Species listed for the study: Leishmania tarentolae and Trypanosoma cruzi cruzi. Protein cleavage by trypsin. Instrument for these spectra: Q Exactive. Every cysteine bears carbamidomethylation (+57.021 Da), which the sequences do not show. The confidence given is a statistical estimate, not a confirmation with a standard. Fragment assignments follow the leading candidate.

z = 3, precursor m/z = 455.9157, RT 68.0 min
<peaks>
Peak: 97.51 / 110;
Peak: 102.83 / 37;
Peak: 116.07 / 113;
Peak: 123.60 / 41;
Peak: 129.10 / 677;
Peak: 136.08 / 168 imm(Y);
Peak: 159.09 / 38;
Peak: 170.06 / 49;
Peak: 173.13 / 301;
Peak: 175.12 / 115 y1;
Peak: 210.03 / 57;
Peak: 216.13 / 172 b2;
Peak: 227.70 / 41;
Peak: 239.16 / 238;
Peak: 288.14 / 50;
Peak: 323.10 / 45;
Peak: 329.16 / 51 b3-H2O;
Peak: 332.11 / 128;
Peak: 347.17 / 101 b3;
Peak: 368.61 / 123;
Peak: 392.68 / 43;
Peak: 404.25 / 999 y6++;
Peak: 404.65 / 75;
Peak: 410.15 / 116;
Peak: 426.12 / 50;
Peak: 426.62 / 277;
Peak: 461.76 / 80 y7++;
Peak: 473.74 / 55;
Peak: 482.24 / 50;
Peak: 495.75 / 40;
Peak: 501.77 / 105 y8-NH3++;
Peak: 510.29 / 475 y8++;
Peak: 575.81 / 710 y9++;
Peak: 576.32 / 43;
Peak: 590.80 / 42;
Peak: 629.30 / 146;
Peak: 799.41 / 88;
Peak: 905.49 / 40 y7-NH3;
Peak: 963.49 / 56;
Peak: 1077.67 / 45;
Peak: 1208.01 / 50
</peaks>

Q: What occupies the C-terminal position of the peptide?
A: Arginine (R).

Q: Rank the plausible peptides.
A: SKMPDLRYTVR (near certain, 99%)

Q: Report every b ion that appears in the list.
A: b2 and b3.

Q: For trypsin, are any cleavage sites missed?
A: The chain stayed uncut after K2 and R7, which makes 2.

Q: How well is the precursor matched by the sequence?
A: Since the calculated m/z is 455.9151, the error works out to +1.3 ppm.

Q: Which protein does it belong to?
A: RESC1/2 CYTH-like domain-containing protein (ECC02_007007, A0A7J6Y1I5, Trypanosoma cruzi), residues 341 to 351 (other genes whose proteins hold it: 1).